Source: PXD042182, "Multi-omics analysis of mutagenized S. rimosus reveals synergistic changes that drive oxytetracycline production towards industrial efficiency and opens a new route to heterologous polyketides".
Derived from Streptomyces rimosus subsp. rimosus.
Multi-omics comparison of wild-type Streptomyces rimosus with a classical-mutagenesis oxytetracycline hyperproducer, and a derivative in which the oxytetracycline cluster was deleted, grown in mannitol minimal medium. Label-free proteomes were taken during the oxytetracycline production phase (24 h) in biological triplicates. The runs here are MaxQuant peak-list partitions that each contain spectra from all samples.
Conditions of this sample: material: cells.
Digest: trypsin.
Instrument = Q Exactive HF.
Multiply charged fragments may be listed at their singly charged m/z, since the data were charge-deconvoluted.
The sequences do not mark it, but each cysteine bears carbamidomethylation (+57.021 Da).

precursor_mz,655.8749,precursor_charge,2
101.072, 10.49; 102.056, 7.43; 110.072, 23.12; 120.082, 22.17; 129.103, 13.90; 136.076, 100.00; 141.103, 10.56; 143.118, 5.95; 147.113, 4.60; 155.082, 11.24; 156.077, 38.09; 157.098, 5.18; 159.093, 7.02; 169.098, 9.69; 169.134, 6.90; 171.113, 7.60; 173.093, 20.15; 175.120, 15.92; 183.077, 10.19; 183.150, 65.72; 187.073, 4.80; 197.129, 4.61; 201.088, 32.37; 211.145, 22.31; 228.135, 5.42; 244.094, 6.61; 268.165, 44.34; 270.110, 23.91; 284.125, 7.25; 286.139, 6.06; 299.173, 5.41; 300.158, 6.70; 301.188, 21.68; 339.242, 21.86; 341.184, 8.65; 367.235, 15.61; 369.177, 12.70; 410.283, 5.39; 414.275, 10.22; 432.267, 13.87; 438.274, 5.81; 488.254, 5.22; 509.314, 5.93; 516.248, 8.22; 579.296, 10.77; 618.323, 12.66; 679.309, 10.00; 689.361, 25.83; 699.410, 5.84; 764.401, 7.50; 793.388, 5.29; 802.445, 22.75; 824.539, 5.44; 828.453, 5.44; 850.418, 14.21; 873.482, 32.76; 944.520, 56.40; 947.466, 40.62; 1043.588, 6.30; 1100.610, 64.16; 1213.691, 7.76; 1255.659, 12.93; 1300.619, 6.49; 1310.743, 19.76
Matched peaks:
- 175.120: y1
- 618.323: y6
- 689.361: y7
- 802.445: y8
- 873.482: y9
- 944.520: y10
- 1043.588: y11
- 1100.610: y12
- 1213.691: y13
- 211.145: b2
- 268.165: b3
- 367.235: b4
- 438.274: b5
- 509.314: b6
- 183.150: a2
- 339.242: a4
- 1310.743: prec
- 228.135: internal GVA
- 286.139: internal ADV
- 299.173: internal GVAA
Call: PIGVAALAADVTGR [high, 99%]
Formula: C57H99N17O18; Theoretical neutral mass: 1309.7354 Da; Precursor error: -0.1 ppm; Matched intensity: 43%; Bonds covered: 9 of 13; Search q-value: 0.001; Taxon: Streptomyces rimosus; Order taken from the database: A9-G13